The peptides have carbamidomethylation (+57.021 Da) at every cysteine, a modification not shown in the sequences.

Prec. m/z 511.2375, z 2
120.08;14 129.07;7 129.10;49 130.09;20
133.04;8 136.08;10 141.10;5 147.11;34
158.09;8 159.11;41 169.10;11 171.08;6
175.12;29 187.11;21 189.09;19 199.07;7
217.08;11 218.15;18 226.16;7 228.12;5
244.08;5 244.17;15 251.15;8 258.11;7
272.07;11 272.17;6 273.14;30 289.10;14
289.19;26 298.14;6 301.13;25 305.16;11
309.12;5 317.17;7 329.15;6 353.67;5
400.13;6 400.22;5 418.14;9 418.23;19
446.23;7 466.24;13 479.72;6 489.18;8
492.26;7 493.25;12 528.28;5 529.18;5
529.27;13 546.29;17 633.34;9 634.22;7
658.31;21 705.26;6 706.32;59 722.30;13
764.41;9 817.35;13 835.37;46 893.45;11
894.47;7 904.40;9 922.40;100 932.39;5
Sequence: VSECQEAAK (prob. 99%)
Mods: only the fixed ones
Error: +5.7 ppm
Matched intensity: 62%
Backbone bonds with an ion: 8 of 8
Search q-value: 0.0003
Observed mass: 1020.460 Da
Assignments: 129.10 y1-H2O, 130.09 y1-NH3, 133.04 immonium C(cam), 147.11 y1, 159.11 a2, 169.10 b2-H2O, 187.11 b2, 189.09 SE-CO internal, 199.07 SE-H2O internal, 217.08 SE internal, 218.15 y2, 258.11 QE internal, 289.10 CQ internal, 289.19 y3, 298.14 b3-H2O, 329.15 QEA internal, 353.67 y6^2, 400.22 y4-H2O, 418.23 y4, 489.18 CQEA internal, 528.28 y5-H2O, 529.27 y5-NH3, 546.29 y5, 706.32 y6, 817.35 y7-H2O, 835.37 y7, 904.40 y8-H2O, 922.40 y8

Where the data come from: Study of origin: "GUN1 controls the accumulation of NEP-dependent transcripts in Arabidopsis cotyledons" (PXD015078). Species sampled: Arabidopsis thaliana. Recorded for this sample: strain: Col-0; genotype: wild type; material: seedlings (cotyledons); treatment: lincomycin; time: 6 days after sowing; extract: soluble protein fraction. The protein sample was treated with trypsin for digestion. The peptides were measured on Q Exactive.